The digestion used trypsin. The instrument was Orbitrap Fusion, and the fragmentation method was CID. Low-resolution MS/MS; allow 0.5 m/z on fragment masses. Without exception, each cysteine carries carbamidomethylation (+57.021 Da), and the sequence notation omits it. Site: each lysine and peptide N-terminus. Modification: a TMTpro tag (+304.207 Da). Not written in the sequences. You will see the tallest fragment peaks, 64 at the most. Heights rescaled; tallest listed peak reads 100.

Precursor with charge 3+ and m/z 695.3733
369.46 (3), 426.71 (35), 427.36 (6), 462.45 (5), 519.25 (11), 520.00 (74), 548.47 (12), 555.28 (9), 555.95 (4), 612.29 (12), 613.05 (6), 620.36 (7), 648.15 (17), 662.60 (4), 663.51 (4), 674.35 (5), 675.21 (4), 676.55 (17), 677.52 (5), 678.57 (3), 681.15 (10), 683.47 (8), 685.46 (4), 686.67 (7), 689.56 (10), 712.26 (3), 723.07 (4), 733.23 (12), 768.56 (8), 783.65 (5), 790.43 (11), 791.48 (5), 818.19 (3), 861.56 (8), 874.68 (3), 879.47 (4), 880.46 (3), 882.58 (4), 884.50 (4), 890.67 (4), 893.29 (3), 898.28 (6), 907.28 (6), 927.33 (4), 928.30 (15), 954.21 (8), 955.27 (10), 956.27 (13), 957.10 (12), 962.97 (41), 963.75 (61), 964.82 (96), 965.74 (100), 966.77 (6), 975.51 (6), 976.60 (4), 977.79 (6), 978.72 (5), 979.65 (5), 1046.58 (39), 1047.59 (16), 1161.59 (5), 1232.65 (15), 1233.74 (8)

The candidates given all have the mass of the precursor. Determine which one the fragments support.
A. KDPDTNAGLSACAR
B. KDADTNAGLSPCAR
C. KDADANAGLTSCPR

Candidate C. For the b and y ions, the match counts are 6 for A, 11 for B and 21 for C.

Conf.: 99%
Assigned peaks: {"426.71": "b_2++", "462.45": "b_3++", "519.25": "y_4", "520.00": "b_4++", "555.28": "b_5++", "612.29": "b_6++", "620.36": "y_5", "648.15": "b_7++", "674.35": "y_13++", "676.55": "b_8++", "689.56": "precursor-H2O+++", "733.23": "b_9++", "783.65": "b_10++", "790.43": "y_7", "791.48": "y_7 iso1", "861.56": "y_8", "975.51": "y_9", "976.60": "y_9 iso1", "1046.58": "y_10", "1047.59": "y_10 iso1", "1161.59": "y_11", "1232.65": "y_12", "1233.74": "y_12 iso1"}